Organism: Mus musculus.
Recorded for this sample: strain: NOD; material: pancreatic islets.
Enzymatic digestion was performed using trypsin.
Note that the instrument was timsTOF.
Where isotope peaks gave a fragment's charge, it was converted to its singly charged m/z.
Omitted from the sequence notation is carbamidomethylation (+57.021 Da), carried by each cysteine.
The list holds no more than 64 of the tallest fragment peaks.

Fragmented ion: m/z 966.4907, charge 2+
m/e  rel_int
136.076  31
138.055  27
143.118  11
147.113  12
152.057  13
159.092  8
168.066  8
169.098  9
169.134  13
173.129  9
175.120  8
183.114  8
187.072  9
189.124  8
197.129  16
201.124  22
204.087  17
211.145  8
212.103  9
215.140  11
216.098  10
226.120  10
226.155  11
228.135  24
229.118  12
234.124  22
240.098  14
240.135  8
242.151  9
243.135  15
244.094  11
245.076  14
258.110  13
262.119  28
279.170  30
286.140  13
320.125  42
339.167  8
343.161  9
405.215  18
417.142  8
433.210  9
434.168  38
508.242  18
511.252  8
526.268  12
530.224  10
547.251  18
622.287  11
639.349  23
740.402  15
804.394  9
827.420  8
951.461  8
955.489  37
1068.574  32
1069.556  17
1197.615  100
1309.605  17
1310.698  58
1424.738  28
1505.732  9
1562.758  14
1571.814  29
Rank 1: KPANDITSQLEINFGDLG - high
PTMs: none | Molecular formula: C84H134N22O30 | Mass error: +1.7 ppm | Backbone bonds with an ion: 12 of 17 | Protein's organism: Mus musculus | Precursor neutral mass: 1930.967 Da | Termini: one end was not made by the enzyme
Assignments: 189.12 y(2), 226.16 b(2), 286.14 y(3)-H2O, 320.13 int(FGD), 343.16 y(4)-H2O, 433.21 int(FGDL), 434.17 int(NFGD), 508.24 y(5), 511.25 int(PANDI), 526.27 b(5), 622.29 y(6), 639.35 b(6), 740.40 b(7), 827.42 b(8), 955.49 b(9), 1068.57 b(10), 1197.62 b(11), 1310.70 b(12), 1424.74 b(13), 1571.81 b(14)